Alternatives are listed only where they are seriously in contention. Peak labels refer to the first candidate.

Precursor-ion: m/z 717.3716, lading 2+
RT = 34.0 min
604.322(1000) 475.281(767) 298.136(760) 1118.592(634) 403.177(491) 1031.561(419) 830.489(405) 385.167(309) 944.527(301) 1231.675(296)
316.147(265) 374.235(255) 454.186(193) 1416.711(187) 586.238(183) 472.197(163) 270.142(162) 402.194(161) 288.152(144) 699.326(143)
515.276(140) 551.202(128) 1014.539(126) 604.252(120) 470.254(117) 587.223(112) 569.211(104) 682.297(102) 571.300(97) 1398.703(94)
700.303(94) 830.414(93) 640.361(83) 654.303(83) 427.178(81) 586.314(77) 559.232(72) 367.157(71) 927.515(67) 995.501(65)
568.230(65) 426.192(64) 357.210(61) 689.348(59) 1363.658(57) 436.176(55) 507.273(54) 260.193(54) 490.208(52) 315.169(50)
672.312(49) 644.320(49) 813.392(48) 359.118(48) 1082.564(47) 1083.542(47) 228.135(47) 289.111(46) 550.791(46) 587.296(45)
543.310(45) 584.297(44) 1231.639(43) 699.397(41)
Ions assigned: 260.19: y(2) +LK | 374.24: y(3) +N | 475.28: y(4) +T | 604.32: y(5) +E | 830.49: y(7) +LL | 944.53: y(8) +N | 1031.56: y(9) +S | 1118.59: y(10) +S | 1231.68: y(11) +I | 316.15: b(3) +DSI | 403.18: b(4) +S | 490.21: b(5) +S | 604.25: b(6) +N | 830.41: b(8) +LL | 357.21: y(3)-17 | 586.31: y(5)-18 | 587.30: y(5)-17 | 699.40: y(6)-18 | 1014.54: y(9)-17 | 550.79: y(10)-18^2 | 298.14: b(3)-18 | 385.17: b(4)-18 | 472.20: b(5)-18 | 586.24: b(6)-18 | 587.22: b(6)-17 | 699.33: b(7)-18 | 700.30: b(7)-17 | 813.39: b(8)-17 | 288.15: a(3) | 289.11: int SSN | 402.19: int ISSN | 470.25: int NLLE
Proposed peptide: DSISSNLLETNLK - very high
Mods: none
Elemental formula: C60H104N16O24
Monoisotopic mass: 1432.7409 Da
Precursor error: -8.6 ppm
Matched intensity: 75%
Backbone bonds with an ion: 9 of 12
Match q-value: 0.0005
Protein: Laccase BP76 (A0A0S3AND7)
Location: 567-579
Observed mass: 1432.729 Da
Cleavage: one end was not made by the enzyme
Order not shown by the fragments: D1-S2, L12-K13

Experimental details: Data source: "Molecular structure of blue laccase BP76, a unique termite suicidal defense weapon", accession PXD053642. Sample origin: Neocapritermes taracua. The study determines the structure of the native blue laccase BP76 that termite workers store externally for suicidal colony defence. A single LC-MS/MS run of digested purified protein was used to characterise the modification product of a K189–C292 crosslink and to confirm suspected sequence mutations. Proteolysis: trypsin. The instrument in this experiment was timsTOF SCP.